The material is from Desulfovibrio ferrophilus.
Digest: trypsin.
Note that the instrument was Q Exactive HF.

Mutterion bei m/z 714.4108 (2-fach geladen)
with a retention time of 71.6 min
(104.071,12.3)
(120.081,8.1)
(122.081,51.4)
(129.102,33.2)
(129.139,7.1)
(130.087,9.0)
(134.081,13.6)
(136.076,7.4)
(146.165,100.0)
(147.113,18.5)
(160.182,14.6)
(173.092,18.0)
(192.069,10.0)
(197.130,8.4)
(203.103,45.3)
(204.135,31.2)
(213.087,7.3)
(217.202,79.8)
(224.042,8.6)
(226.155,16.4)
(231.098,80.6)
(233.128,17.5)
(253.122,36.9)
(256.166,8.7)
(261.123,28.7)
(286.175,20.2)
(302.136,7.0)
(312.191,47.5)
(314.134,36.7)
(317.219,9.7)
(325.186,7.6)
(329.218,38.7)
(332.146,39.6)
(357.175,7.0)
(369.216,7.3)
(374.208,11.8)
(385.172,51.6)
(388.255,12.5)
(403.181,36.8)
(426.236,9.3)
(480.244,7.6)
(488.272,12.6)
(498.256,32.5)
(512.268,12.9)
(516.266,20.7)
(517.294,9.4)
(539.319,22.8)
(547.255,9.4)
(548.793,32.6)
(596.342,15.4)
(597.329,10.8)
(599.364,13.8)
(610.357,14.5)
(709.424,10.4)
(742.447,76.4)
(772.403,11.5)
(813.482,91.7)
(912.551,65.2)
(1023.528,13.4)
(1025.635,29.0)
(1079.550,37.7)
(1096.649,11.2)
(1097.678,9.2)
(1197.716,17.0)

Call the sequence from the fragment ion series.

In neutral form, the 2+ precursor at m/z 714.4108 has a mass of 1426.807 Da.

Here is the y series, read from the C-terminus and starting from water plus a proton (19.018):
y1 147.113: +128.095 = K
y2 204.135: +57.022 = G
y3 317.219: +113.084 = L/I
y4 388.255: +71.036 = A
y5 517.294: +129.039 = E
y7 742.447: +225.153 = a gap (could be K + P, in either order)
y8 813.482: +71.035 = A
y9 912.551: +99.069 = V
y10 1025.635: +113.084 = L/I
y12 1197.716: +172.081 = a gap (could be A + T, in either order)
From the last y ion up to MH+: 230.10 = a gap (could be E + T, or M + V, in either order)

From a start of one proton (1.007), the b ions read from the N-terminal end:
b2 231.098: +230.091 = a gap (could be E + T, or M + V, in either order)
b3 332.146: +101.048 = T
b4 403.181: +71.035 = A
b5 516.266: +113.085 = L/I

Together the steps give <gap 230.091>TALVA<gap 225.153>EALGK, with each open stretch written as its mass. Any L could be I.

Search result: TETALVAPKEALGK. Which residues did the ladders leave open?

230.091: TE, 230.090 by calculation
225.153: PK, 225.148 by calculation
Peptide mass: 1426.803 Da (calculated).

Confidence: firm, 99%
What each peak is:
- y1, 147.113
- y2, 204.135
- y3, 317.219
- y4, 388.255
- y5, 517.294
- y7, 742.447
- y8, 813.482
- y9, 912.551
- y10, 1025.635
- y12, 1197.716
- y12^2, 599.364
- b2, 231.098
- b3, 332.146
- b4, 403.181
- b5, 516.266
- y1-H2O, 129.102
- y1-NH3, 130.087
- b2-H2O, 213.087
- b3-H2O, 314.134
- b4-H2O, 385.172
- b5-H2O, 498.256
- b6-H2O, 597.329
- b10-NH3, 1023.528
- b10-NH3^2, 512.268
- a2, 203.103
- a5, 488.272
- int TA, 173.092
- int PK, 226.155
- int TAL, 286.175
- int ETA, 302.136
- int APKE, 426.236
- int PKEAL, 539.319
- int PKEALG, 596.342